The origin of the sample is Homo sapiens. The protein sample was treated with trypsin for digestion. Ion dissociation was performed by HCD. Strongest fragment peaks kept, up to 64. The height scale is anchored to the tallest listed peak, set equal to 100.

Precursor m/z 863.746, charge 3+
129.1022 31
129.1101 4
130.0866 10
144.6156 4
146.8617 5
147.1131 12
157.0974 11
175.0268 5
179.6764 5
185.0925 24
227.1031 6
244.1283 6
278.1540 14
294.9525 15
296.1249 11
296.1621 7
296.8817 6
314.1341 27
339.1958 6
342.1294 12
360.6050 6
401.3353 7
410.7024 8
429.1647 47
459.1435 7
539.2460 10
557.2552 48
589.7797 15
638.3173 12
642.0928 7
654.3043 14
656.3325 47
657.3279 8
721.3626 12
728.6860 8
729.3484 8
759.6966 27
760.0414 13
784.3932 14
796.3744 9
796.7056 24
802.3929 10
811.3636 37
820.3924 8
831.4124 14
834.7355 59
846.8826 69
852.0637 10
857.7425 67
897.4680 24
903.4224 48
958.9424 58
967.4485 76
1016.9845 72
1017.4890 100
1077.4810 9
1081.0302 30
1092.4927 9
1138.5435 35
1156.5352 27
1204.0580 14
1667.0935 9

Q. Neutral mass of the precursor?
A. 2588.216 Da. Working: subtract the proton mass 1.00728 from the m/z, then multiply by 3.

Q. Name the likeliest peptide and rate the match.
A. SPEDKVQIAANEETQEREEQMK
Estimated confidence: 99%

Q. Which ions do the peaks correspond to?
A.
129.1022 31 y1-H2O
129.1101 4 ?
130.0866 10 y1-NH3
144.6156 4 ?
146.8617 5 ?
147.1131 12 y1
157.0974 11 a2
175.0268 5 ?
179.6764 5 ?
185.0925 24 b2
227.1031 6 internal-PE
244.1283 6 internal-DK
278.1540 14 y2
294.9525 15 ?
296.1249 11 b3-H2O
296.1621 7 ?
296.8817 6 ?
314.1341 27 b3
339.1958 6 ?
342.1294 12 internal-PED
360.6050 6 ?
401.3353 7 ?
410.7024 8 y6²⁺
429.1647 47 b4
459.1435 7 ?
539.2460 10 y8²⁺
557.2552 48 b5
589.7797 15 y9²⁺
638.3173 12 b6-H2O
642.0928 7 ?
654.3043 14 y10²⁺
656.3325 47 b6
657.3279 8 ?
721.3626 12 ?
728.6860 8 ?
729.3484 8 ?
759.6966 27 ?
760.0414 13 ?
784.3932 14 b7
796.3744 9 ?
796.7056 24 ?
802.3929 10 y6-H2O
811.3636 37 y13²⁺
820.3924 8 y6
831.4124 14 ?
834.7355 59 y21³⁺
846.8826 69 y14²⁺
852.0637 10 ?
857.7425 67 parent-H2O³⁺
897.4680 24 b8
903.4224 48 y15²⁺
958.9424 58 y16-NH3²⁺
967.4485 76 y16²⁺
1016.9845 72 y17²⁺
1017.4890 100 y17²⁺ isotope
1077.4810 9 ?
1081.0302 30 y18²⁺
1092.4927 9 b19²⁺
1138.5435 35 y19²⁺
1156.5352 27 b20²⁺
1204.0580 14 ?
1667.0935 9 ?